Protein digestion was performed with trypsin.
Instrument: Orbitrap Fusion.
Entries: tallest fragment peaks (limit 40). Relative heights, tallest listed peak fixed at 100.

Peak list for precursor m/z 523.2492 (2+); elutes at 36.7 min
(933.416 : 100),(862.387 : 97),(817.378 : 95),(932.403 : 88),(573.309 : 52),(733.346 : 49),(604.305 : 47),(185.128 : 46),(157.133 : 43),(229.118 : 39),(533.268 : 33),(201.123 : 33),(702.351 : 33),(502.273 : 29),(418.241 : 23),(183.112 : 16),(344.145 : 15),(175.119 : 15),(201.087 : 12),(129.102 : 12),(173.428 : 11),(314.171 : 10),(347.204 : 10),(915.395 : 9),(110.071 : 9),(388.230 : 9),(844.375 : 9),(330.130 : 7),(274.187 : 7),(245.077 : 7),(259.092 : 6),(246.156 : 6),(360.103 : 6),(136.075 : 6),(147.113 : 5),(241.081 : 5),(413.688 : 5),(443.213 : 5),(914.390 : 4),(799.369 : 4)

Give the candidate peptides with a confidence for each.
IDDEANNVR
Confidence in the match: 99%
Also possible: none found

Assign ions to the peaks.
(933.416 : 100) ?,(862.387 : 97) ?,(817.378 : 95) y(7),(932.403 : 88) y(8),(573.309 : 52) y(5),(733.346 : 49) ?,(604.305 : 47) ?,(185.128 : 46) ?,(157.133 : 43) ?,(229.118 : 39) b(2),(533.268 : 33) ?,(201.123 : 33) a(2),(702.351 : 33) y(6),(502.273 : 29) y(4),(418.241 : 23) ?,(183.112 : 16) ?,(344.145 : 15) b(3),(175.119 : 15) y(1),(201.087 : 12) internal EA,(129.102 : 12) ?,(173.428 : 11) ?,(314.171 : 10) ?,(347.204 : 10) ?,(915.395 : 9) ?,(110.071 : 9) ?,(388.230 : 9) y(3),(844.375 : 9) ?,(330.130 : 7) ?,(274.187 : 7) y(2),(245.077 : 7) internal DE,(259.092 : 6) ?,(246.156 : 6) ?,(360.103 : 6) internal DDE,(136.075 : 6) ?,(147.113 : 5) ?,(241.081 : 5) ?,(413.688 : 5) ?,(443.213 : 5) ?,(914.390 : 4) y(8)-H2O,(799.369 : 4) y(7)-H2O
Apparently also in the isolation window: IAEEADATAR/2 at m/z 523.76, with b(2) 185.128; y(2) 246.156; b(3) 314.171; y(3) 347.204; y(4) 418.241; b(4) 443.213; y(5) 533.268; y(6) 604.305; y(7) 733.346; y(8) 862.387